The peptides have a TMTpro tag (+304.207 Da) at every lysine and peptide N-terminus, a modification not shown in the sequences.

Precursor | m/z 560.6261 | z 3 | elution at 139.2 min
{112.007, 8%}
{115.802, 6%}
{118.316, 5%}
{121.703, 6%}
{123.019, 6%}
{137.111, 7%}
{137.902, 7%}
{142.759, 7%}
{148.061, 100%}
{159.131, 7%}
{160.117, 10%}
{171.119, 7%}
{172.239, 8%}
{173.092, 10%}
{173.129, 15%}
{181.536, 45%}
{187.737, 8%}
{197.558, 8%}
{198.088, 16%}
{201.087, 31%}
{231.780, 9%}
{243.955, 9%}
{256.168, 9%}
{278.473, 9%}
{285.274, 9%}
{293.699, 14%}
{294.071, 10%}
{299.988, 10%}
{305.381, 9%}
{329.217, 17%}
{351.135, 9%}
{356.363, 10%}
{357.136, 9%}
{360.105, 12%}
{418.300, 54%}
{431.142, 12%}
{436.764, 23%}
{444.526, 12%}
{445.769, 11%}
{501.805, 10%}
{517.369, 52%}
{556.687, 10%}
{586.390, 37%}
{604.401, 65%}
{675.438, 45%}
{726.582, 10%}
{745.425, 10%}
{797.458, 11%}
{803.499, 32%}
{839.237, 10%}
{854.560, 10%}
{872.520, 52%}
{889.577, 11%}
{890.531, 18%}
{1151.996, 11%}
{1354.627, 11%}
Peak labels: [(148.061, "y1 +E"), (418.300, "b1 +I"), (517.369, "b2 +V"), (604.401, "b3 +S"), (675.438, "b4 +A"), (803.499, "b5 +Q"), (890.531, "b6 +S"), (586.390, "b3-H2O"), (872.520, "b6-H2O"), (173.092, "int(AE-CO)"), (201.087, "int(AE)"), (360.105, "int(EDD)"), (431.142, "int(AEDD)")]
Candidate peptides:
  IVSAQSLAEDDVE (confident)
Molecular formula: C65[13C]7H119N15[15N]2O28 | Calculated monoisotopic mass: 1678.8586 Da | Precursor mass error: -1.3 ppm | Share of listed intensity explained: 53% | Cleavages seen: 7 of 12 | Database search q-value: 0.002 | Taxon: Mus musculus | Order not shown by the fragments: L7-V12

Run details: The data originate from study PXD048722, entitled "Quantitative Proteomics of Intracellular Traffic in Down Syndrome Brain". Material from Mus musculus was analysed. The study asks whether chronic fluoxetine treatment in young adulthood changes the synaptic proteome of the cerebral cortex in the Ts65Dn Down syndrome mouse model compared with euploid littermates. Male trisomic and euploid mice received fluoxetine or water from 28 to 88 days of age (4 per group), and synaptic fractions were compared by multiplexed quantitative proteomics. The peptides result from digestion with trypsin. Note that the instrument was Orbitrap Fusion.